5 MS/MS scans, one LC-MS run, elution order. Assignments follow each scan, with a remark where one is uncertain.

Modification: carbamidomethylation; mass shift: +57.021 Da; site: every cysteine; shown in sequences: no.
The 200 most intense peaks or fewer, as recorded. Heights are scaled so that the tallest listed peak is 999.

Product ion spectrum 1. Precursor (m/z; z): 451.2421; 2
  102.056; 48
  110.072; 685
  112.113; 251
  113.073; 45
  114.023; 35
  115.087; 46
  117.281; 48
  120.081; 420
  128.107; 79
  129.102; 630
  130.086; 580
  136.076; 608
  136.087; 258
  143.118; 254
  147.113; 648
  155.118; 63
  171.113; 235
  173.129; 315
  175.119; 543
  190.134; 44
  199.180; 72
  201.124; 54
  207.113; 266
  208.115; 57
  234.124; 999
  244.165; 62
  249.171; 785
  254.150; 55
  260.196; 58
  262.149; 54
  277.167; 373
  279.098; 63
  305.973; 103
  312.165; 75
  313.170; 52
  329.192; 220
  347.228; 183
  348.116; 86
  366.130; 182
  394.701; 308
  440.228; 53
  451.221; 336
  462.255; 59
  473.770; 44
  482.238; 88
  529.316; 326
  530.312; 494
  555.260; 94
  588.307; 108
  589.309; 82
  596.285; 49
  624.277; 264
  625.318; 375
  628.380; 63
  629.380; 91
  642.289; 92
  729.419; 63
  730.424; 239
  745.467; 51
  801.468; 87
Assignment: [Delta:H(2)C(2)]-IHYDSIK
ID confidence: 0.55
Annotation: 110.072 is imm. H; 112.113 is a1; 129.102 is y1-H2O; 130.086 is y1-NH3; 136.076 is imm. Y; 147.113 is y1; 173.129 is int SI-CO; 201.124 is int SI; 249.171 is a2; 260.196 is y2; 277.167 is b2; 279.098 is int YD; 347.228 is y3; 348.116 is int YDS-H2O; 366.130 is int YDS; 440.228 is b3; 462.255 is y4; 555.260 is b4; 624.277 is b5-H2O; 625.318 is y5; 642.289 is b5

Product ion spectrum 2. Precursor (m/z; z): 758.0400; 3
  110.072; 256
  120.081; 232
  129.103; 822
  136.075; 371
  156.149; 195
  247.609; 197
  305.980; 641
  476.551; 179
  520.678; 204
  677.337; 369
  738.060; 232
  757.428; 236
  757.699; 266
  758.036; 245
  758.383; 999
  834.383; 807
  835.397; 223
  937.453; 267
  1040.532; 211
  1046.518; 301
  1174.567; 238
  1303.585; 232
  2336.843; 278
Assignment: RTNWFEPVGSEYKQVM[Oxidation]QR picked at isotope +1
ID confidence: 0.60
Annotation: 120.081 is imm. F; 136.075 is imm. Y; 677.337 is y5; 757.699 is precursor³⁺; 758.036 is precursor³⁺ 13C; 834.383 is b6; 1174.567 is b10; 1303.585 is b11

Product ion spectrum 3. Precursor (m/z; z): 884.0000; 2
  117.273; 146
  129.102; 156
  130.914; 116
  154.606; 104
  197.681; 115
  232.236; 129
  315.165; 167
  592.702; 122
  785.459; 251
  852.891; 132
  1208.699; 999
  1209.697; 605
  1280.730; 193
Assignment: NSLTAAPVNLPGTNLRK picked at isotope +1
ID confidence: 0.60
Annotation: 129.102 is y1-H2O; 315.165 is b3; 785.459 is y7; 1208.699 is y11; 1209.697 is y11 13C

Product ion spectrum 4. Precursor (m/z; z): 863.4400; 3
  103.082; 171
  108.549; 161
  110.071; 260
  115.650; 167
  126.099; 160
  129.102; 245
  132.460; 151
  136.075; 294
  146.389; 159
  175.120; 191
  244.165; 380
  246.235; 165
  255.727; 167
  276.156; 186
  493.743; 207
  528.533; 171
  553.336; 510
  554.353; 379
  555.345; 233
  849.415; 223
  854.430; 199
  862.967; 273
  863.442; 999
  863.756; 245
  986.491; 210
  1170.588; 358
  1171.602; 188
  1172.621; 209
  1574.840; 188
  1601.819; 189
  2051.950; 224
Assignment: NDLASRNPTFMGLALHCIASVGSR picked at isotope +1
ID confidence: 0.55
Annotation: 110.071 is imm. H; 175.120 is y1; 493.743 is y9²⁺; 849.415 is y8; 986.491 is y9; 1170.588 is y11; 1601.819 is b15

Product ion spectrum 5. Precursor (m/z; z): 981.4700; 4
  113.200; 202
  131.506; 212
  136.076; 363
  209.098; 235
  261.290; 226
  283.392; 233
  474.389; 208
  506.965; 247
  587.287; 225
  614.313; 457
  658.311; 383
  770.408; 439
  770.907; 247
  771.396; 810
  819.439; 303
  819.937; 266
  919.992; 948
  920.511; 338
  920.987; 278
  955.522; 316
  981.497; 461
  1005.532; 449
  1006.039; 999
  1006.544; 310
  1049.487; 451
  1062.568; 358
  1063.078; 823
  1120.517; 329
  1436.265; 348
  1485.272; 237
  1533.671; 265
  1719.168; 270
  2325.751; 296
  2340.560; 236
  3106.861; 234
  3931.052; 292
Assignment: REDSVALYDAIMNAGQEEGIDNFGTYAM[Oxidation]NALRLEK picked at isotope +2
ID confidence: 0.30
Competing matches: REDSVALYDAIM[Oxidation]NAGQEEGIDNFGTYAMNALRLEK picked at isotope +2 - 0.20
The fragments leave the site open.
Annotation (best match): 136.076 is imm. Y; 658.311 is b6; 771.396 is b7; 1049.487 is b9; 1120.517 is b10

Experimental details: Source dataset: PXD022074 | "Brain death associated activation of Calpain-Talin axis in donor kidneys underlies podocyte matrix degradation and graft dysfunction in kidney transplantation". Sample organism: Homo sapiens. The sample: run type: fraction series; material: kidney cortex biopsy, pooled; fraction: gel slice 08. Enzymatic digestion was performed using trypsin. Recorded on Q Exactive HF.